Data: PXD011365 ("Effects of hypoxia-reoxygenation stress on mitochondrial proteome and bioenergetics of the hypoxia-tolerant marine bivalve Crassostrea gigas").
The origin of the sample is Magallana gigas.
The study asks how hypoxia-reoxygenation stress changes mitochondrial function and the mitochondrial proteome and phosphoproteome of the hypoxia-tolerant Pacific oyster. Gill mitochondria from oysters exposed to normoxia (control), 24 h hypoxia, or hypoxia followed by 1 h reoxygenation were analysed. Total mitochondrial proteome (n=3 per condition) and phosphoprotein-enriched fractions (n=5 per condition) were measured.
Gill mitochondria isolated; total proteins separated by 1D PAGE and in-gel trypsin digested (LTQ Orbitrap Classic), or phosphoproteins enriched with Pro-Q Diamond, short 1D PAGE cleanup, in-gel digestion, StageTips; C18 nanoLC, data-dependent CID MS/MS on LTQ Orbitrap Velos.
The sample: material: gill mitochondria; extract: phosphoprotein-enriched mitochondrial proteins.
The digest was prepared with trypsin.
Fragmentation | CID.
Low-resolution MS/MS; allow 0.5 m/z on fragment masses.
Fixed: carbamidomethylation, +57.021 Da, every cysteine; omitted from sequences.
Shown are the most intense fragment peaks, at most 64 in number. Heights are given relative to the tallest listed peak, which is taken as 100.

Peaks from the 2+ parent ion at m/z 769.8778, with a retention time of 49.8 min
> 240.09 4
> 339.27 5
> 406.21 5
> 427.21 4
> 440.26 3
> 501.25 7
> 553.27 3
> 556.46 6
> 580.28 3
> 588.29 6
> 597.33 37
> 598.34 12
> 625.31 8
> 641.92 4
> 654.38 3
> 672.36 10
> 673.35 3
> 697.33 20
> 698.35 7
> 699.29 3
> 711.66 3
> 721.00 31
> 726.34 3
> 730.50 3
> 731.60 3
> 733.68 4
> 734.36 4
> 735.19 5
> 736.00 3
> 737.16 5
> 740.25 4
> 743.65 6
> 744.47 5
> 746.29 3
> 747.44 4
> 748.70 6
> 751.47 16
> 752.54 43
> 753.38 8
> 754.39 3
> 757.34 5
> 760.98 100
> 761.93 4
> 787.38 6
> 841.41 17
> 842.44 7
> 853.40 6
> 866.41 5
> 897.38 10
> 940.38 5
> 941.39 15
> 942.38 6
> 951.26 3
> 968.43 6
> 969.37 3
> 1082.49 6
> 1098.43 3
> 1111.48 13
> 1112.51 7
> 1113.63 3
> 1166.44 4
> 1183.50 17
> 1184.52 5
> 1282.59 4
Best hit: not identified
Neutral mass: 1537.741 Da